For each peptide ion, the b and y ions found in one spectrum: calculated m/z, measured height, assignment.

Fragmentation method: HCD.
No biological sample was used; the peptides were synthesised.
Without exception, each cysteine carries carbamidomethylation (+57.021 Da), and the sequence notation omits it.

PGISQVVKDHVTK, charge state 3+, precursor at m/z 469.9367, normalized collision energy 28
147.1128(0.18) (y1)
155.0815(0.20) (b2)
248.1605(0.25) (y2)
268.1656(0.07) (b3)
300.1610(0.01) (y5^2+)
347.2289(0.04) (y3)
355.1976(0.06) (b4)
364.2085(0.05) (y6^2+)
413.7427(0.05) (y7^2+)
462.7611(0.11) (b9^2+)
463.2769(0.09) (y8^2+)
483.2562(0.20) (b5)
484.2878(0.14) (y4)
527.3062(0.03) (y9^2+)
531.2905(0.14) (b10^2+)
570.8222(0.27) (y10^2+)
580.8248(0.14) (b11^2+)
582.3246(0.19) (b6)
599.3148(0.13) (y5)
627.3643(0.23) (y11^2+)
631.3486(0.14) (b12^2+)
655.8750(1.00) (y12^2+)
681.3930(0.06) (b7)
727.4097(0.21) (y6)
826.4781(0.14) (y7)
925.5466(0.04) (y8)

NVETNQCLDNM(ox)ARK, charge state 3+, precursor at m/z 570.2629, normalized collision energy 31
147.1128(0.12) (y1)
214.1186(0.46) (b2)
303.2139(0.03) (y2)
318.1683(0.06) (y5^2+)
343.1612(0.14) (b3)
374.2510(0.06) (y3)
512.2391(0.14) (y8^2+)
576.2684(0.14) (y9^2+)
633.2899(0.26) (y10^2+)
635.3293(0.30) (y5)
683.8137(0.48) (y11^2+)
748.3350(1.00) (y12^2+)
750.3563(0.24) (y6)
797.8693(0.05) (y13^2+)
863.4404(0.18) (y7)
1023.4710(0.24) (y8)

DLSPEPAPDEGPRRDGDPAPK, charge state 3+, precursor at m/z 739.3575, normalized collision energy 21
229.1183(0.30) (b2)
244.1656(0.09) (y2)
316.1503(0.33) (b3)
412.2554(0.93) (y4)
413.2031(0.01) (b4)
542.2457(0.05) (b5)
583.3073(0.03) (y11^2+)
584.3038(0.02) (y6)
647.8286(0.13) (y12^2+)
699.3308(0.01) (y7)
710.3356(0.01) (b7)
753.8684(0.03) (y14^2+)
759.3708(0.01) (b14^2+)
816.8843(0.01) (b15^2+)
837.9133(0.40) (y16^2+)
845.3950(0.02) (b16^2+)
902.9084(1.00) (b17^2+)
922.4153(0.03) (b9)
950.9610(0.64) (y18^2+)
986.9534(0.04) (b19^2+)
994.4771(0.18) (y19^2+)

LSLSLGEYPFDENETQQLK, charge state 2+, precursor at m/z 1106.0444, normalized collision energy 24
147.1128(0.03) (y1)
201.1234(0.05) (b2)
260.1969(0.04) (y2)
314.2074(0.03) (b3)
388.2554(0.04) (y3)
401.2395(0.08) (b4)
514.3235(0.04) (b5)
516.3140(0.03) (y4)
571.3450(0.02) (b6)
617.3617(0.05) (y5)
674.8226(0.06) (y11^2+)
700.3876(0.08) (b7)
746.4043(0.02) (y6)
756.3542(0.05) (y12^2+)
849.3863(0.02) (y14^2+)
860.4472(0.05) (y7)
863.4509(0.14) (b8)
905.9283(0.07) (y15^2+)
949.4443(0.06) (y16^2+)
960.5037(0.01) (b9)
989.4898(0.06) (y8)
1005.9864(0.06) (y17^2+)
1049.5024(0.01) (y18^2+)
1104.5167(0.07) (y9)
1107.5721(0.01) (b10)
1222.5990(0.01) (b11)
1251.5852(0.05) (y10)
1348.6379(1.00) (y11)
1351.6416(0.01) (b12)
1511.7013(0.29) (y12)
1594.7272(0.01) (b14)
1640.7439(0.07) (y13)
1697.7654(0.26) (y14)
1810.8494(0.03) (y15)
1897.8815(0.02) (y16)

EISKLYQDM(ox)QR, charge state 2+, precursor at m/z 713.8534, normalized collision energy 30
175.1190(0.13) (y1)
243.1339(0.13) (b2)
303.1775(0.05) (y2)
330.1660(0.04) (b3)
450.2129(0.17) (y3)
458.2609(0.13) (b4)
549.2740(0.29) (y8^2+)
565.2399(0.19) (y4)
571.3450(0.23) (b5)
592.7900(0.76) (y9^2+)
649.3321(0.18) (y10^2+)
693.2985(0.35) (y5)
856.3618(1.00) (y6)
969.4459(0.71) (y7)
977.4938(0.07) (b8)
1097.5408(0.14) (y8)
1184.5729(0.29) (y9)

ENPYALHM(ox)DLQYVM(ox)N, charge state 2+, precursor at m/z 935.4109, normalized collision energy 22
133.0608(0.01) (y1)
244.0928(0.04) (b2)
280.0962(1.00) (y2)
379.1646(0.36) (y3)
504.2089(0.02) (b4)
542.2279(0.29) (y4)
575.2460(0.03) (b5)
664.8006(0.14) (b11^2+)
670.2865(0.10) (y5)
688.3301(0.03) (b6)
746.3323(0.33) (b12^2+)
783.3705(0.02) (y6)
795.8665(0.18) (b13^2+)
813.8682(0.24) (y13^2+)
825.3890(0.04) (b7)
869.3842(0.31) (b14^2+)
898.3975(0.01) (y7)
972.4244(0.01) (b8)
1045.4329(0.01) (y8)
1087.4513(0.04) (b9)
1182.4918(0.07) (y9)
1200.5354(0.13) (b10)
1295.5759(0.03) (y10)
1328.5940(0.28) (b11)
1366.6130(0.03) (y11)
1491.6573(0.18) (b12)
1590.7257(0.33) (b13)

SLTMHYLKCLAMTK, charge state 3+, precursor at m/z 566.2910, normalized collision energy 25
147.1128(0.04) (y1)
201.1234(0.17) (b2)
248.1605(0.02) (y2)
302.1711(0.02) (b3)
426.2275(0.01) (y7^2+)
450.2381(0.02) (y4)
482.7696(0.02) (y8^2+)
563.3221(0.01) (y5)
564.3012(0.03) (y9^2+)
624.3174(0.02) (b10^2+)
632.8307(0.11) (y10^2+)
698.3509(0.12) (y11^2+)
723.3528(0.07) (y6)
748.8748(1.00) (y12^2+)
805.4168(0.02) (y13^2+)

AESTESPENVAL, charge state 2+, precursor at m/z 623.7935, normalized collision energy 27
132.1019(0.82) (y1)
201.0870(0.60) (b2)
203.1390(1.00) (y2)
642.3457(0.60) (y6)
729.3777(0.18) (y7)
945.3796(0.69) (b9)
1044.4480(0.77) (b10)
1115.4851(0.31) (b11)

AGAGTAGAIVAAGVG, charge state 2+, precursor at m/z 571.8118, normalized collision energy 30
129.0659(0.13) (b2)
175.1077(0.66) (y2)
200.1030(0.38) (b3)
232.1292(0.26) (y3)
257.1244(0.19) (b4)
303.1663(0.20) (y4)
358.1721(0.13) (b5)
374.2034(0.12) (y5)
473.2718(0.11) (y6)
486.2307(0.15) (b7)
557.2678(0.37) (b8)
670.3519(1.00) (b9)
769.4203(0.70) (b10)
840.4574(0.77) (b11)
911.4945(0.22) (b12)
968.5160(0.98) (b13)

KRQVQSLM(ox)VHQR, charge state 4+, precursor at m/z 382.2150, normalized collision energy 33
175.1190(0.51) (y1)
207.1346(0.04) (b3^2+)
220.6219(0.37) (y3^2+)
256.6688(0.11) (b4^2+)
270.1561(0.11) (y4^2+)
285.2033(0.07) (b2)
303.1775(0.68) (y2)
320.6981(0.03) (b5^2+)
343.6738(0.20) (y5^2+)
364.2141(0.08) (b6^2+)
400.2158(0.14) (y6^2+)
413.2619(0.07) (b3)
420.7561(0.09) (b7^2+)
440.2365(1.00) (y3)
443.7318(0.20) (y7^2+)
466.5858(0.07) (y11^3+)
494.2738(0.03) (b8^2+)
507.7611(0.04) (y8^2+)
512.3303(0.08) (b4)
539.3049(0.47) (y4)
686.3403(0.14) (y5)
799.4243(0.02) (y6)
886.4564(0.02) (y7)

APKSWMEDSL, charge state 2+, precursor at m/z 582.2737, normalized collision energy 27
132.1019(0.97) (y1)
169.0972(0.14) (b2)
219.1339(1.00) (y2)
297.1921(0.15) (b3)
334.1609(0.17) (y3)
384.2242(0.16) (b4)
463.2035(0.13) (y4)
473.2104(0.51) (b8^2+)
516.7264(0.56) (b9^2+)
546.7551(0.53) (y9^2+)
570.3035(0.21) (b5)
594.2440(0.16) (y5)
701.3439(0.64) (b6)
830.3865(0.69) (b7)
945.4135(0.93) (b8)
995.4503(0.27) (y8)
1032.4456(0.89) (b9)
1092.5031(0.14) (y9)

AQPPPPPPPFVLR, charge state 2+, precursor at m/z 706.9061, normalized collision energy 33
175.1190(0.04) (y1)
200.1030(0.17) (b2)
297.1557(0.02) (b3)
364.7263(0.16) (y6^2+)
394.2085(0.03) (b4)
413.2527(0.36) (y7^2+)
461.7791(0.68) (y8^2+)
510.3055(1.00) (y9^2+)
558.8318(0.70) (y10^2+)
607.3582(0.76) (y11^2+)
631.3926(0.05) (y5)
728.4454(0.11) (y6)
825.4981(0.34) (y7)
922.5509(0.40) (y8)
1019.6036(0.69) (y9)
1116.6564(0.24) (y10)
1213.7092(0.12) (y11)

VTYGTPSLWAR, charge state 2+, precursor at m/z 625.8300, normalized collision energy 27
175.1190(0.05) (y1)
201.1234(0.33) (b2)
246.1561(0.05) (y2)
364.1867(0.01) (b3)
365.2057(0.08) (y6^2+)
415.7296(0.04) (y7^2+)
421.2082(0.05) (b4)
432.2354(0.04) (y3)
522.2559(0.06) (b5)
525.7720(0.09) (y9^2+)
545.3195(0.01) (y4)
576.2958(0.03) (y10^2+)
619.3086(0.01) (b6)
632.3515(0.05) (y5)
706.3406(0.01) (b7)
729.4042(1.00) (y6)
830.4519(0.15) (y7)
887.4734(0.50) (y8)
1050.5367(0.56) (y9)
1151.5844(0.06) (y10)

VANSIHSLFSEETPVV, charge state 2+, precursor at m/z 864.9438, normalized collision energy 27
171.1128(0.03) (b2)
217.1547(0.07) (y2)
314.2074(1.00) (y3)
415.2551(0.15) (y4)
593.2986(0.06) (b11^2+)
622.3307(0.09) (b6)
657.8199(0.12) (b12^2+)
708.3437(0.10) (b13^2+)
709.3628(0.06) (b7)
756.8701(0.13) (b14^2+)
806.4043(0.03) (b15^2+)
822.4468(0.09) (b8)
969.5153(0.18) (b9)
1056.5472(0.07) (b10)
1185.5898(0.10) (b11)
1314.6324(0.22) (b12)
1415.6802(0.57) (b13)